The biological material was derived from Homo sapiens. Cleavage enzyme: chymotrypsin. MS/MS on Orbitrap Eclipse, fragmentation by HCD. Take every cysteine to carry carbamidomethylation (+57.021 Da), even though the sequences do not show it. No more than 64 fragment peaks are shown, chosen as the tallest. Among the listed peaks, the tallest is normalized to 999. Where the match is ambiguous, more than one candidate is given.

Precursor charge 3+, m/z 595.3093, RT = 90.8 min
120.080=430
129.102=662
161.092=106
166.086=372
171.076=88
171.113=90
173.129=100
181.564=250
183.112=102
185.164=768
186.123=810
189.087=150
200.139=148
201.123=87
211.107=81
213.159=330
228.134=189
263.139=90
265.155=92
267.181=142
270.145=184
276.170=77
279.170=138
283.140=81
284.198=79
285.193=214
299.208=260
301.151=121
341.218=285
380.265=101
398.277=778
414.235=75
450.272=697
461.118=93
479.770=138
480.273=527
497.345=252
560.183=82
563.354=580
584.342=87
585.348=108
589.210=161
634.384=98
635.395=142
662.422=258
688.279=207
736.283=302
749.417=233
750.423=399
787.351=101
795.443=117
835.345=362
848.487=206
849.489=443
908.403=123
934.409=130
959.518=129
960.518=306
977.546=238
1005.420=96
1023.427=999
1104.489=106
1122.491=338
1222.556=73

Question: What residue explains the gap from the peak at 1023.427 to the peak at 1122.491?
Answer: The distance between the peaks is 99.064, which fits the residue mass of valine (V), 99.068.

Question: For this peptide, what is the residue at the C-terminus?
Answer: The residue is phenylalanine (F).

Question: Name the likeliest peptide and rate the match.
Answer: STVFKDDDDVVIGKVF 0.99

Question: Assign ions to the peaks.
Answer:
y1 166.086
y2 265.155
y4 450.272
y5 563.354
y6 662.422
b2 189.087
b8 908.403
b9 1023.427
b10 1122.491
b2-H2O 171.076
b3-H2O 270.145
b9-H2O 1005.420
b10-H2O 1104.489
a2 161.092
internal GKV 285.193
internal IGK 299.208
internal VIGK 398.277
internal DDDD 461.118
immonium F 120.080

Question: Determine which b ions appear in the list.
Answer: b2, b8, b9 and b10.

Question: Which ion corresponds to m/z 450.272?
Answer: m/z 450.272 = y4; the last 4 residues (GKVF), charge 1+.

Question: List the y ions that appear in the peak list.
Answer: y1, y2, y4, y5 and y6.